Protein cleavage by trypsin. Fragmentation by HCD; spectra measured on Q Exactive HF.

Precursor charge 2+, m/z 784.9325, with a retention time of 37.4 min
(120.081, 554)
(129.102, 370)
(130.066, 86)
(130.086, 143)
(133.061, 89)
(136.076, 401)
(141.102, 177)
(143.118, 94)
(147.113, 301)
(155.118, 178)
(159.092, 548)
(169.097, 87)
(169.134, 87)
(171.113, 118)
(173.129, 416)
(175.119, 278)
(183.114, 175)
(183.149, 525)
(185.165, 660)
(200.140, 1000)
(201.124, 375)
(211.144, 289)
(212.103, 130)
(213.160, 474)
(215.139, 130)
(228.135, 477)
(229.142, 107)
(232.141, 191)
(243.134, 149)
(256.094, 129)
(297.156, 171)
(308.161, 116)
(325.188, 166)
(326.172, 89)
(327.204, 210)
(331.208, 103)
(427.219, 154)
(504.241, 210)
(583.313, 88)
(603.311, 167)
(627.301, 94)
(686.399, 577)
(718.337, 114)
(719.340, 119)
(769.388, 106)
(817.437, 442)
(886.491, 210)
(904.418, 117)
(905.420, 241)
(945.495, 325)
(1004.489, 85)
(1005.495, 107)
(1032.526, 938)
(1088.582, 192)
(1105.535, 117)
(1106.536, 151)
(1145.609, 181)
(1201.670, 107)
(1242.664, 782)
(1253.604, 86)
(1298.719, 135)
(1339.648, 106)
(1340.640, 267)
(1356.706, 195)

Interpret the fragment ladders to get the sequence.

The precursor sits at m/z 784.9325 with charge 2+, so the neutral mass is 1567.850 Da.

y-ion series, C-terminus onward, starting at 19.018 (water plus a proton):
y1 175.119: +156.101 = R
y2 232.141: +57.022 = G
y3 331.208: +99.067 = V
y ion 686.399: +355.191 = an unresolved gap
y ion 817.437: +131.038 = M
y ion 945.495: +128.058 = Q
y ion 1032.526: +87.031 = S
y ion 1145.609: +113.083 = L/I
y ion 1242.664: +97.055 = P
y ion 1356.706: +114.042 = N
What remains between the final y ion and the whole peptide (MH+)? 212.15 = maybe L/I + V; order not shown

b ladder, read from the N-terminal end, beginning with a proton (1.007):
b2 213.160: +212.153 = maybe L/I + V; order not shown
b3 327.204: +114.044 = N

Partial sequence: <gap 212.153>NPLSQM<gap 355.191>VGR. Read L as L or I.

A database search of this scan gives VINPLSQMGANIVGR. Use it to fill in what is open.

- VI: calculated 212.152, observed 212.153
- GANI: calculated 355.186, observed 355.191
Its calculated mass is 1567.850 Da, and the precursor gives 1567.850.

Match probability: 0.99
Ion assignments: y1 175.119, a2 185.165, b2 213.160, y2 232.141, internal-INP 325.188, b3 327.204, y3 331.208, y7 686.399, y8 817.437, y9 945.495, y10 1032.526, y11 1145.609, y12 1242.664, y13 1356.706
Probably mixed in: NISFTVWDVGGQDK [z=2] - y1 147.113, b2 228.135, y5 504.241, y6 603.311, y7 718.337, y8 904.418